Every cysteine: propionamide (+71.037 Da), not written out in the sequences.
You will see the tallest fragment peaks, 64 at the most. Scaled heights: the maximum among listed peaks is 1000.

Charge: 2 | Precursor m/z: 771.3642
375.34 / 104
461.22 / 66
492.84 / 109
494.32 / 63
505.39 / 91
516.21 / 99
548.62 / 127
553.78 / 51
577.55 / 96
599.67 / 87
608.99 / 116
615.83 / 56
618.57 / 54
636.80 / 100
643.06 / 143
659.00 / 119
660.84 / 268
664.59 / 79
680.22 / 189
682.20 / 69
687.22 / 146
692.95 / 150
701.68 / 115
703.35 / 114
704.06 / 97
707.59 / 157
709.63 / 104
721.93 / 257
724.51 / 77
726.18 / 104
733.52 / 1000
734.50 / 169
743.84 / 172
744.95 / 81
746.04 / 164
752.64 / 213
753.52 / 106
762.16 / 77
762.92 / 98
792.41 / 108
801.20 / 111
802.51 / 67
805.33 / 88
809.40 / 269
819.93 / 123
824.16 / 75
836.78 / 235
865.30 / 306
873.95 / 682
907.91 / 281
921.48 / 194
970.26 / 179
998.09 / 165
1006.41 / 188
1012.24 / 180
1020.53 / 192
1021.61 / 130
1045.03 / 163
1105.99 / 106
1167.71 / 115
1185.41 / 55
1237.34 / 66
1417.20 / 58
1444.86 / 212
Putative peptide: PYNFCLPSLSCR
Assignment confidence: 90%
Elemental formula: C68H104N18O19S2
Precursor error: -1.8 ppm
Explained intensity: 25%
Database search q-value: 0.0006
Neutral mass: 1540.714 Da
Order not shown by the fragments: Y2-N3, C5-L6, P7-R12
Assignments: 733.52 y6; 809.40 b6; 1444.86 y11; 1020.53 y8; 734.50 y6 isotope; 1021.61 y8 isotope; 1167.71 y9; 792.41 b6-NH3; 375.34 b3; 505.39 b4-NH3; 494.32 a4; 618.57 y5-H2O

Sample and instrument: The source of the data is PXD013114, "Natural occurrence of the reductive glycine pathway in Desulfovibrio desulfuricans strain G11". Organism: Desulfovibrio falkowii. Sample details: strain: G11 (DSM 7057); material: cells; medium: heterotrophic (acetate/H2/CO2/sulphate); time: late exponential phase. Cleavage enzyme: trypsin. The fragmentation method was CID, and the measurements were made on LTQ Orbitrap. Expect fragment mass errors of up to 0.5 m/z.